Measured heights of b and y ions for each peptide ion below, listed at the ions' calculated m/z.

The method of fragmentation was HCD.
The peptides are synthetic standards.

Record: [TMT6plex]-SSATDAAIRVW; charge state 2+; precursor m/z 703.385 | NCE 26
* [205.097, 40] <y1>
* [304.166, 30] <y2>
* [317.202, 70] <b1>
* [404.234, 40] <b2>
* [460.267, 30] <y3>
* [475.271, 60] <b3>
* [551.806, 450] <b9^2>
* [576.319, 30] <b4>
* [601.341, 290] <b10^2>
* [644.388, 30] <y5>
* [691.346, 1000] <b5>
* [715.425, 930] <y6>
* [762.383, 100] <b6>
* [830.452, 40] <y7>
* [833.420, 240] <b7>
* [931.500, 60] <y8>
* [946.504, 80] <b8>
* [1002.537, 60] <y9>
* [1089.569, 90] <y10>

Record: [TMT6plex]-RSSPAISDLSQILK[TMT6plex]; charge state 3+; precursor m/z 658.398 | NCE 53
* [193.639, 80] <b1^2>
* [237.155, 50] <b2^2>
* [280.671, 110] <b3^2>
* [329.198, 130] <b4^2>
* [364.716, 520] <b5^2>
* [376.276, 1000] <y1>
* [386.271, 200] <b1>
* [421.258, 120] <b6^2>
* [464.774, 90] <b7^2>
* [473.303, 50] <b2>
* [489.360, 610] <y2>
* [522.288, 470] <b8^2>
* [560.335, 70] <b3>
* [578.830, 20] <b9^2>
* [602.444, 140] <y3>
* [622.346, 30] <b10^2>
* [657.388, 90] <b4>
* [728.425, 250] <b5>
* [817.534, 20] <y5>
* [841.509, 20] <b6>
* [1043.568, 130] <b8>

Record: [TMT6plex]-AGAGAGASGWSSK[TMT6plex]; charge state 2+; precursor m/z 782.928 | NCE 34
* [301.207, 960] <b1>
* [358.229, 890] <b2>
* [376.276, 790] <y1>
* [429.266, 780] <b3>
* [463.308, 810] <y2>
* [486.287, 910] <b4>
* [550.340, 1000] <y3>
* [557.324, 740] <b5>
* [614.346, 900] <b6>
* [685.383, 680] <b7>
* [736.419, 320] <y4>
* [772.415, 590] <b8>
* [793.441, 680] <y5>
* [829.437, 640] <b9>
* [880.473, 690] <y6>
* [951.510, 240] <y7>
* [1008.531, 540] <y8>
* [1015.516, 390] <b10>
* [1079.568, 210] <y9>
* [1102.548, 250] <b11>
* [1136.590, 410] <y10>
* [1189.580, 100] <b12>
* [1264.648, 530] <y12>

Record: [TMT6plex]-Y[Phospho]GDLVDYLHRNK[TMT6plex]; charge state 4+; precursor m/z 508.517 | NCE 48
* [323.714, 40] <y3^2>
* [376.276, 80] <y1>
* [392.243, 120] <y4^2>
* [448.785, 90] <y5^2>
* [473.200, 140] <b1>
* [490.319, 140] <y2>
* [530.221, 80] <b2>
* [530.317, 190] <y6^2>
* [587.830, 160] <y7^2>
* [637.364, 30] <y8^2>
* [645.248, 1000] <b3>
* [758.332, 110] <b4>
* [972.428, 10] <b6>

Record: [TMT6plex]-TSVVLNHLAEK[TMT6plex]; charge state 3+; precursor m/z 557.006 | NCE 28
* [376.276, 110] <y1>
* [413.753, 150] <y5^2>
* [470.774, 60] <y6^2>
* [490.790, 830] <b7^2>
* [505.318, 210] <y2>
* [517.318, 50] <b3>
* [527.316, 20] <y7^2>
* [547.332, 540] <b8^2>
* [576.355, 1000] <y3>
* [582.851, 190] <b9^2>
* [616.387, 140] <b4>
* [647.372, 50] <b10^2>
* [689.440, 280] <y4>
* [729.471, 100] <b5>
* [826.498, 30] <y5>
* [843.514, 300] <b6>
* [940.541, 10] <y6>
* [980.573, 20] <b7>

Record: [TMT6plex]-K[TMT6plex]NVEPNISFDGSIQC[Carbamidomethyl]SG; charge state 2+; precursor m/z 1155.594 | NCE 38
* [163.071, 120] <y2>
* [323.102, 160] <y3>
* [451.161, 50] <y4>
* [587.428, 280] <b1>
* [670.901, 430] <b8^2>
* [701.471, 360] <b2>
* [744.435, 70] <b9^2>
* [800.539, 330] <b3>
* [801.948, 440] <b10^2>
* [830.459, 220] <b11^2>
* [873.975, 140] <b12^2>
* [929.582, 1000] <b4>
* [1026.635, 30] <b5>
* [1140.678, 300] <b6>
* [1253.762, 120] <b7>
* [1340.794, 70] <b8>
* [1602.889, 40] <b10>